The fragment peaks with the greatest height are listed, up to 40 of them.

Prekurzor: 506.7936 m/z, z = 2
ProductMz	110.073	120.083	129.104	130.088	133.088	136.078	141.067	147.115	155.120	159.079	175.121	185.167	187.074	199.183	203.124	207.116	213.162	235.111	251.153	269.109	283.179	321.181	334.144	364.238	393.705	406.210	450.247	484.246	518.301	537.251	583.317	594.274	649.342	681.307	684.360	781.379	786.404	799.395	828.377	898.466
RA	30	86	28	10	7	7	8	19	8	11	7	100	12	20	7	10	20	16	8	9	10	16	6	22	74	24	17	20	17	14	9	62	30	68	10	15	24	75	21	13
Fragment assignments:
147.12: y1
518.30: y5
649.34: y6
786.40: y7
393.71: y7^2
450.25: y8^2
364.24: b3
129.10: y1-H2O
130.09: y1-NH3
199.18: a2
110.07: immonium H
Best candidate: ILHMAATQK
Match probability: 99%
PTMs: none
Elemental formula: C44H77N13O12S
Monoisotopic mass: 1011.5535 Da
Mass error: +18.9 ppm
Intensity explained: 30%
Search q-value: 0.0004
Precursor neutral mass: 1011.573 Da
Termini: one end was not made by the enzyme

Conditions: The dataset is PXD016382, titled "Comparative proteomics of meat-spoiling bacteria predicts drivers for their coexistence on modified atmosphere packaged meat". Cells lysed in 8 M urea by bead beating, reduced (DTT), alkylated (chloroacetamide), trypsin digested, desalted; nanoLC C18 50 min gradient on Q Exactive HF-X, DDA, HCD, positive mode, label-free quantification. Recorded for this sample: material: bacterial cells; medium: meat simulation medium; time: exponential growth phase. enzyme=trypsin. Instrument: Q Exactive HF-X, HCD.